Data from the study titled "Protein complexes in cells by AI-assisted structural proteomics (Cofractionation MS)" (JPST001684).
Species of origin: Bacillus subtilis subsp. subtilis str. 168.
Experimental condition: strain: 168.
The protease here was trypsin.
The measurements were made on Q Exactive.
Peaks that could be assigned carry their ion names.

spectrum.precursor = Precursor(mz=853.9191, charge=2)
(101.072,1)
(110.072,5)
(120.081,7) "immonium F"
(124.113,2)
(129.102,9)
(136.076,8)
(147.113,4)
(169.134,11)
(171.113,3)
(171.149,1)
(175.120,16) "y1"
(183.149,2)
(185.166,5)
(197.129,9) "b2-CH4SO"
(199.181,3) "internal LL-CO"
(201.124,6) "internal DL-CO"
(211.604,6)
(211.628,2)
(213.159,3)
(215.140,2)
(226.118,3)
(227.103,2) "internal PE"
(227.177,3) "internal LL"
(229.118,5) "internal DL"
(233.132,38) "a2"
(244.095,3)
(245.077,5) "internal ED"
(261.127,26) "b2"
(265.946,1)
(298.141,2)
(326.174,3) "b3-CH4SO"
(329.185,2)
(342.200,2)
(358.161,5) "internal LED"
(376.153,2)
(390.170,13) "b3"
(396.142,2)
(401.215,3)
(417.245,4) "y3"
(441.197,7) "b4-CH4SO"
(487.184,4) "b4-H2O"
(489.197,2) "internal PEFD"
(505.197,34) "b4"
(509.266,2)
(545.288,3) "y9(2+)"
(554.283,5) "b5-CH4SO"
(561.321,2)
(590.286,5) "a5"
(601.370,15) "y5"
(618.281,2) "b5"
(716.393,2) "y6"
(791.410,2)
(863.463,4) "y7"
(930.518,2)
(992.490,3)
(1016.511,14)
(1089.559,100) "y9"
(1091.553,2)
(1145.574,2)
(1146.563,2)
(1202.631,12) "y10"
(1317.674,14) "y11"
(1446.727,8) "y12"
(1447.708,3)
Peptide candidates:
  M[Oxidation]LEDLPEFDALLER (confidence 99%)
Formula: C75H119N17O26S; Theoretical neutral mass: 1705.8233 Da; Cleavages seen: 9 of 13; From protein: Carboxypeptidase 1 (ypwA, P50848); Position in protein: 434-447; Measured neutral mass: 1705.824 Da; Order not fixed by the main ion series: M1-L2, P6-E7, A10-L11, L12-E13